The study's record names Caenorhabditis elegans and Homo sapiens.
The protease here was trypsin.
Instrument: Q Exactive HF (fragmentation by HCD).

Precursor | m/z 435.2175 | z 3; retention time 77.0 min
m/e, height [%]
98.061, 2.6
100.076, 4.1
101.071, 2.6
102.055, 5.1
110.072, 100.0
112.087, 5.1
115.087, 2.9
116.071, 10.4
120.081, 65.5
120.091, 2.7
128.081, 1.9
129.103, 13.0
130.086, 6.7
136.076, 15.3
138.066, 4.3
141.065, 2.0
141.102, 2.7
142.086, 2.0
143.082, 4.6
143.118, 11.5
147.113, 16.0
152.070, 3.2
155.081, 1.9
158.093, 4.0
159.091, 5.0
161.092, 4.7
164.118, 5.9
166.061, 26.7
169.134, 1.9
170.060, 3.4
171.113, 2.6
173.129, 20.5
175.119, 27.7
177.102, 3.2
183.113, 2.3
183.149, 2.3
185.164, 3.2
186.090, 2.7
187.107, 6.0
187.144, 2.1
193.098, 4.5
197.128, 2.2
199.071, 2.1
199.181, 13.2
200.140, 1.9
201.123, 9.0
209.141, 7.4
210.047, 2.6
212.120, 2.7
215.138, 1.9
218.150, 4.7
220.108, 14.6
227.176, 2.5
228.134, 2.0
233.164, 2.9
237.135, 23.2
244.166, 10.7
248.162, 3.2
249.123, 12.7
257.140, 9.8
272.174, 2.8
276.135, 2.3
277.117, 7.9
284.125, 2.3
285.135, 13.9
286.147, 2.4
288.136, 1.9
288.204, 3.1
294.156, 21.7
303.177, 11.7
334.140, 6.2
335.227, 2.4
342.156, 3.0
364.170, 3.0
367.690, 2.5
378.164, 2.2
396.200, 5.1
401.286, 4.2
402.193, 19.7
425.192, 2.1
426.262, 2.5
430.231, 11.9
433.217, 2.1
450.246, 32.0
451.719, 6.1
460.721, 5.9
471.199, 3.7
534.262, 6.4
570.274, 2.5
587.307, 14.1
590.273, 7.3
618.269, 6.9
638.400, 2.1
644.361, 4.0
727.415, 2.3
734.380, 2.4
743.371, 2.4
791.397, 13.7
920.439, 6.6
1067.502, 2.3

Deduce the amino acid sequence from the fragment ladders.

The precursor has m/z 435.2175 and charge 3+, which gives a neutral mass of 1302.631 Da.

In the y series, reading runs from the C-terminus and begins at water plus a proton (19.018):
y1 175.119: +156.101 = R
y2 303.177: +128.058 = Q
y3 450.246: +147.069 = F
y4 587.307: +137.061 = H
y5 734.380: +147.073 = F
y6 791.397: +57.017 = G
y7 920.439: +129.042 = E
y8 1067.502: +147.063 = F
The gap from the last y ion to the whole peptide (MH+) is 236.14, which corresponds to a gap (could be H + V, in either order)

b series, read from the N-terminus, starting from a proton (1.007):
b2 237.135: +236.128 = a gap (could be H + V, in either order)
b? 570.274: +333.139 = a gap (could be F + W, in either order)

Reading, N- to C-terminus: [236.128]FEGFHFQR (unresolved stretches are given as masses).

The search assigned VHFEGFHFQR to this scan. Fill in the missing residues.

236.128 = VH (calculated 236.127)
Its calculated mass is 1302.626 Da, and the precursor gives 1302.631.

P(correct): 99%
Interpreted peaks:
  110.072 Imm-H
  120.081 Imm-F
  450.246 y3+
  175.119 y1+
  237.135 b2+
  294.156 y4++
  402.193 y9+++
  587.307 y4+
  285.135 internal-HF
  791.397 y6+
  249.123 internal-FE-CO
  303.177 y2+
  257.140 internal-HF-CO
  277.117 internal-FE
  209.141 a2+
  920.439 y7+
  534.262 y8++
  334.140 internal-FEG
  451.719 y7-H2O++
  460.721 y7++
  102.055 Imm-E
  396.200 y6++
  112.087 Imm-R-NH3
  158.093 y1-NH3+
  471.199 internal-HFEG
  342.156 internal-GFH
  101.071 Imm-Q
  570.274 b5+
  367.690 y5++
  286.147 y2-NH3+
  734.380 y5+
  276.135 internal-FQ
  1067.502 y8+
  433.217 y3-NH3+